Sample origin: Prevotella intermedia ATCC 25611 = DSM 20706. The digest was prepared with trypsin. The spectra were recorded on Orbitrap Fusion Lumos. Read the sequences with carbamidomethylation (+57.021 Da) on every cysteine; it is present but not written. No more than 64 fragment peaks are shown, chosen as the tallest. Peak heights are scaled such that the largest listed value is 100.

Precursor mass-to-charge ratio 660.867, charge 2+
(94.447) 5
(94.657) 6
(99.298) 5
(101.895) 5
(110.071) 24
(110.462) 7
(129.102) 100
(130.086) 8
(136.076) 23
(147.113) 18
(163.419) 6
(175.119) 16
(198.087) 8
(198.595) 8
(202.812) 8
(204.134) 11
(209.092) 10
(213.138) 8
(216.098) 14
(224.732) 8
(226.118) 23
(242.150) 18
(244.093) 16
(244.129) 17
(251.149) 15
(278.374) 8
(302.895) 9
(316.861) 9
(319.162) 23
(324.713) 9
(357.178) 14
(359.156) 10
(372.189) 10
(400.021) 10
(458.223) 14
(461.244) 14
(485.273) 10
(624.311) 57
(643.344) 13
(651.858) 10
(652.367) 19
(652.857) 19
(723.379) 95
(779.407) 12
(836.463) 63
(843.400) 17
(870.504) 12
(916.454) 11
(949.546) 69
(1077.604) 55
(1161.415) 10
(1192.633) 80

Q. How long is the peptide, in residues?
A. Residues: 11.

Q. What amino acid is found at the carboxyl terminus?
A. It is arginine (R).

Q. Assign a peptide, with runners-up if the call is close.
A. KN[Deamidated]QLIVYTQGR
Assignment confidence: 0.99

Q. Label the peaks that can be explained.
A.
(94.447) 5 none
(94.657) 6 none
(99.298) 5 none
(101.895) 5 none
(110.071) 24 none
(110.462) 7 none
(129.102) 100 none
(130.086) 8 none
(136.076) 23 imm Y
(147.113) 18 none
(163.419) 6 none
(175.119) 16 y1+
(198.087) 8 none
(198.595) 8 none
(202.812) 8 none
(204.134) 11 none
(209.092) 10 none
(213.138) 8 none
(216.098) 14 internal N[Deamidated]Q-CO
(224.732) 8 none
(226.118) 23 b2-H2O+
(242.150) 18 internal QL
(244.093) 16 internal N[Deamidated]Q
(244.129) 17 b2+
(251.149) 15 none
(278.374) 8 none
(302.895) 9 none
(316.861) 9 none
(319.162) 23 none
(324.713) 9 none
(357.178) 14 internal N[Deamidated]QL
(359.156) 10 none
(372.189) 10 b3+
(400.021) 10 none
(458.223) 14 none
(461.244) 14 y4+
(485.273) 10 b4+
(624.311) 57 y5+
(643.344) 13 none
(651.858) 10 precursor-H2O++
(652.367) 19 none
(652.857) 19 none
(723.379) 95 y6+
(779.407) 12 none
(836.463) 63 y7+
(843.400) 17 none
(870.504) 12 none
(916.454) 11 none
(949.546) 69 y8+
(1077.604) 55 y9+
(1161.415) 10 none
(1192.633) 80 y10+